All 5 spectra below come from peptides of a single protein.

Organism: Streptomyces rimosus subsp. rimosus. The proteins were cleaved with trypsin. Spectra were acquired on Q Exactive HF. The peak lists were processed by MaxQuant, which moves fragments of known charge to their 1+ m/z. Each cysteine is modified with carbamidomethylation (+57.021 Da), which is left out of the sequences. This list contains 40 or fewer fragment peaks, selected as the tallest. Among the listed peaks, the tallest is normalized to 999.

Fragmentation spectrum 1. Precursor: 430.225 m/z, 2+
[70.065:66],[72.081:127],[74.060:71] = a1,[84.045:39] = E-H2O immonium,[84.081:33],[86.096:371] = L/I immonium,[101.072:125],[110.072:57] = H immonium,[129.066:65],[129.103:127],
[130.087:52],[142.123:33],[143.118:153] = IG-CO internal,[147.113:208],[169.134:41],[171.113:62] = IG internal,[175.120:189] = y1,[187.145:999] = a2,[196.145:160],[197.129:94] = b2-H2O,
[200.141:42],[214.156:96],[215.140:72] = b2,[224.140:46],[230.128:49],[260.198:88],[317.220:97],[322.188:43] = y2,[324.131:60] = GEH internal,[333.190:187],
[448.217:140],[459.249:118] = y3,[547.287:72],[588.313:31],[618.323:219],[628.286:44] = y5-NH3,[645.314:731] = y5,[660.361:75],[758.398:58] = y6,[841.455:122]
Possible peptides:
1. TIGEHFR (confidence 0.95)

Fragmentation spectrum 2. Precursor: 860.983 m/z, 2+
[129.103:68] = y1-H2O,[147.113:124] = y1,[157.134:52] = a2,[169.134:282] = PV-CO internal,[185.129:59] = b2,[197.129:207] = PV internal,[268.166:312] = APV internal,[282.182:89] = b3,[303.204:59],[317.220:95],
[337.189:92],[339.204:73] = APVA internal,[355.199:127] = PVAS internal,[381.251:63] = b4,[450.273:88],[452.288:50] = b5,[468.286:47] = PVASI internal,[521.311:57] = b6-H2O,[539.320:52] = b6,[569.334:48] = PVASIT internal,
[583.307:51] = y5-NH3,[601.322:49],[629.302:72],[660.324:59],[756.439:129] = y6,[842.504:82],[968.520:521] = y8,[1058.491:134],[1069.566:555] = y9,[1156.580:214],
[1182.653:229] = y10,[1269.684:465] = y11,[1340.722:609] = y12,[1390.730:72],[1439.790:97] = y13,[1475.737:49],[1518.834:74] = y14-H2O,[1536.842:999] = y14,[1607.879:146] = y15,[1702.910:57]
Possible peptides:
1. IAPVASITPDRPNLEK (confidence 0.99)

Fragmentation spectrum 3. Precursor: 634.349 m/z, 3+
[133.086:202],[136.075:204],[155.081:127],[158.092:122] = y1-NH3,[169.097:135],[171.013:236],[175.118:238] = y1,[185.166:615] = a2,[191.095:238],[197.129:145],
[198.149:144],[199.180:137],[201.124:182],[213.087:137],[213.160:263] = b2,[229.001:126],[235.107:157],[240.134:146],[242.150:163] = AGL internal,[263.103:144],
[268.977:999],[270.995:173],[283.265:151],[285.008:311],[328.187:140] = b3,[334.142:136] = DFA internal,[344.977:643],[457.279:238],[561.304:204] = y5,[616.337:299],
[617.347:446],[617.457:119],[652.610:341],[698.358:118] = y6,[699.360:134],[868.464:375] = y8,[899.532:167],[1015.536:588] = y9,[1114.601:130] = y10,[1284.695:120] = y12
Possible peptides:
1. LVDFAAGLVFGLHGSIER (confidence 0.99)

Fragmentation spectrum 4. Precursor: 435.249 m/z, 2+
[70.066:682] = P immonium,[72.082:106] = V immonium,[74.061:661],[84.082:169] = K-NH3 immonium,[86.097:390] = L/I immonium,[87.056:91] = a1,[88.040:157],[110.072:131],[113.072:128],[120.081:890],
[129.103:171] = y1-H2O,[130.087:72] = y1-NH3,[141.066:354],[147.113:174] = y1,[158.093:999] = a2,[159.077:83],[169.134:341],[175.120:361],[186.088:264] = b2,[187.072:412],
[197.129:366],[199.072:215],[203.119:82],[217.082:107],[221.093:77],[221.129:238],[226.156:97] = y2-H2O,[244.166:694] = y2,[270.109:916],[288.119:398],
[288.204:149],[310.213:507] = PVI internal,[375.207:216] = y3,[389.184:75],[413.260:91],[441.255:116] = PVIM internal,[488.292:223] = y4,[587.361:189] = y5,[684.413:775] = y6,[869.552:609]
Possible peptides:
1. NAPVIMPK (confidence 0.99)

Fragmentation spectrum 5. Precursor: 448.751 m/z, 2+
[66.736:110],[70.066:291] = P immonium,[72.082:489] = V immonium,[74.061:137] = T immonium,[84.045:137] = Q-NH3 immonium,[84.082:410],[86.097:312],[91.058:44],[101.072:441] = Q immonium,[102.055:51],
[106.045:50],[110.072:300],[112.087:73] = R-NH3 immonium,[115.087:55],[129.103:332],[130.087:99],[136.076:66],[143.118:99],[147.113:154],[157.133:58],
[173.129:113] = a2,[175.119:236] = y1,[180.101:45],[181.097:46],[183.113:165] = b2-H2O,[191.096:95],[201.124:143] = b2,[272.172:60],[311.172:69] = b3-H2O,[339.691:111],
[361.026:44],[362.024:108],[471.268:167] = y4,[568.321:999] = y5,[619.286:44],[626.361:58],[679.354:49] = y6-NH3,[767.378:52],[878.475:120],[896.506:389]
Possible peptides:
1. VTQPPAQR (confidence 0.99)

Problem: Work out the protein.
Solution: Cell division protein SepF (sepF2, A0ABY3Z9D7).

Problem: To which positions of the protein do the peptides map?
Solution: VTQPPAQR (63-70), IAPVASITPDRPNLEK (85-100), NAPVIMPK (101-108), TIGEHFR (131-137), LVDFAAGLVFGLHGSIER (157-174).

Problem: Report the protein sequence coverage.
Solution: 57 of the 206 residues, or 28%.